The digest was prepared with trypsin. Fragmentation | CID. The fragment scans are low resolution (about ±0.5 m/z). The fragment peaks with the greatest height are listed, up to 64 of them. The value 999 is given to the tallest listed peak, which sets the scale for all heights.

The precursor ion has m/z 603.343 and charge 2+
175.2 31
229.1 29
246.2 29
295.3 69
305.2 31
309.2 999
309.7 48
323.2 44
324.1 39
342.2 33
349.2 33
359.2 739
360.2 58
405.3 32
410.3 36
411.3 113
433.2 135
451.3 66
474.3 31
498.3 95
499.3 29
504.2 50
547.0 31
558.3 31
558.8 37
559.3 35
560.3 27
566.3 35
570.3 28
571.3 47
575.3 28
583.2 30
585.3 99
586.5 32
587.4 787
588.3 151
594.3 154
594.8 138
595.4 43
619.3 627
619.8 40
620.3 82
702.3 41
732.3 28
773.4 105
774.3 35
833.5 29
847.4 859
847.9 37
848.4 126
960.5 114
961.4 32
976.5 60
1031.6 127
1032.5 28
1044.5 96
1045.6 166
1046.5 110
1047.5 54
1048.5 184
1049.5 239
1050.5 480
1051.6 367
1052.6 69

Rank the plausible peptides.
  (tmtpro)-QADLDLAR: 99%

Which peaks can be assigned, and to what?
175.2 = y1 | 246.2 = y2 | 359.2 = y3 | 474.3 = y4 | 587.4 = y5 | 702.3 = y6 | 773.4 = y7 | 433.2 = b1 | 504.2 = b2 | 619.3 = b3 | 732.3 = b4 | 847.4 = b5 | 960.5 = b6 | 1031.6 = b7 | 229.1 = y2-NH3 | 342.2 = y3-NH3 | 570.3 = y5-NH3 | 405.3 = a1 | 594.3 = precursor-H2O++ | 360.2 = y3 isotope | 588.3 = y5 isotope | 774.3 = y7 isotope | 961.4 = b6 isotope | 1032.5 = b7 isotope

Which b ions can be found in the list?
b1, b2, b3, b4, b5, b6 and b7.

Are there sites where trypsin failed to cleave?
None.

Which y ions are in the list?
y1, y2, y3, y4, y5, y6 and y7.